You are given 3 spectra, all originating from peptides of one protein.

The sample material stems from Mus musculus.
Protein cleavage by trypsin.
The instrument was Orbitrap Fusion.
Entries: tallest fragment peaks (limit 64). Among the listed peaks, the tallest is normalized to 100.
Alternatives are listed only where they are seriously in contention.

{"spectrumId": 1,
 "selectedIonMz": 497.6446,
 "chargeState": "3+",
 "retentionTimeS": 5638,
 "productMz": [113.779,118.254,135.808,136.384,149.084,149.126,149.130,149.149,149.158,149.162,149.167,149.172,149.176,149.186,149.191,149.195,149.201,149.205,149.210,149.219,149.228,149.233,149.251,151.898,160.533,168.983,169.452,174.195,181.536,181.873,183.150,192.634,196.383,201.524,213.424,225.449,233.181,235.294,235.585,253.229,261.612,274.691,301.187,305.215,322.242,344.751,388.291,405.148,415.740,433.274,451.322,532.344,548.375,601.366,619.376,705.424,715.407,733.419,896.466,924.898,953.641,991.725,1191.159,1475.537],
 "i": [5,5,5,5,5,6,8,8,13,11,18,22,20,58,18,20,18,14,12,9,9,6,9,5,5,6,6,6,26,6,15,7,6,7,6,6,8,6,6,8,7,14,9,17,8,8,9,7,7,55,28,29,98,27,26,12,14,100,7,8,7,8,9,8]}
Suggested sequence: [TMTpro]-QVSNPLPK[TMTpro]
How sure: near certain
Ion assignments: b_4 at 733.419; y_2 at 548.375; b_1 at 433.274; b_2 at 532.344; y_1 at 451.322; b_3-H2O at 601.366; b_3 at 619.376; intact tag at 305.215; b_4-H2O at 715.407; y_2^2 at 274.691; a_4 at 705.424

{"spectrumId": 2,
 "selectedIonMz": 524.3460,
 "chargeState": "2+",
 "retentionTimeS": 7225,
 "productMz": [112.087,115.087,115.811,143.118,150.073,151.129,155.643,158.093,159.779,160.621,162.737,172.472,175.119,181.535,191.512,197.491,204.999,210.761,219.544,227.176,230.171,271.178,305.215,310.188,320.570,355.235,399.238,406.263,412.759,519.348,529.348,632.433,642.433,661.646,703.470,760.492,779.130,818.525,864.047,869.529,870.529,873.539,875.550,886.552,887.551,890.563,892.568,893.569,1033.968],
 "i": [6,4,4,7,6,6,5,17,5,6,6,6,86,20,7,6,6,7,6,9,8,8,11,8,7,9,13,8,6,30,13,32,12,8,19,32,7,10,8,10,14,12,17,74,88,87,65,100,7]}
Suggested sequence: [TMTpro]-TLLAGIR
How sure: near certain
Ion assignments: y_1 at 175.119; b_3 at 632.433; b_5 at 760.492; b_2 at 519.348; b_4 at 703.470; y_1-NH3 at 158.093; y_4-NH3 at 399.238; y_5 at 529.348; y_6 at 642.433; intact tag at 305.215; int LLAG at 355.235; b_1 at 406.263; y_2-NH3 at 271.178; immonium R-NH3 at 112.087

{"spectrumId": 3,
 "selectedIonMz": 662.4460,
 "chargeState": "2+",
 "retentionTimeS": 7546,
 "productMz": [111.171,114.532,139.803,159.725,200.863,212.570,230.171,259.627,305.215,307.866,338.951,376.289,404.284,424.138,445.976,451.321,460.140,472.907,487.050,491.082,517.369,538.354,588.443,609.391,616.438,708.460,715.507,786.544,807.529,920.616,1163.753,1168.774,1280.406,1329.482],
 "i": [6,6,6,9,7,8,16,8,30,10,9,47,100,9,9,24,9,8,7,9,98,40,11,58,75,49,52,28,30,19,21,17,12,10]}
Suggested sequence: [TMTpro]-VLVVASK[TMTpro]
How sure: near certain
Ion assignments: b_1 at 404.284; b_2 at 517.369; b_3 at 616.438; y_3 at 609.391; b_4 at 715.507; y_4 at 708.460; a_1 at 376.289; y_2 at 538.354; intact tag at 305.215; y_5 at 807.529; b_5 at 786.544; y_1 at 451.321; y_6 at 920.616; a_3 at 588.443

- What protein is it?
  Huntingtin-interacting protein 1 (Hip1, Q8VD75).

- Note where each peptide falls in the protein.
  QVSNPLPK (10-17), TLLAGIR (614-620), VLVVASK (828-834).

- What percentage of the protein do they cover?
  They cover 22 of 1029 residues (2%).